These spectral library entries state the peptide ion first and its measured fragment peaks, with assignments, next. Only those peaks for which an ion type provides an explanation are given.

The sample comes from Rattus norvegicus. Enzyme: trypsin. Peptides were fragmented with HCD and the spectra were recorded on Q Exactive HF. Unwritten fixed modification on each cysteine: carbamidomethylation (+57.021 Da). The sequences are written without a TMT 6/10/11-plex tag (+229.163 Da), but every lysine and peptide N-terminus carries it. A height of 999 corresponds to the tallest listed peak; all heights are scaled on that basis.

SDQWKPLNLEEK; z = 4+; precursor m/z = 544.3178
101.07 ... 109 [imm(Q)]
159.09 ... 116 [imm(W)]
230.17 ... 629 [whole tag]
325.19 ... 176 [int(PLN)]
376.28 ... 357 [y1]
487.79 ... 216 [y6²⁺]
505.32 ... 472 [y2]
552.32 ... 999 [b5²⁺]
560.29 ... 109 [b3]
634.36 ... 247 [y3]
714.41 ... 269 [b8²⁺]
Chance of being right: 99%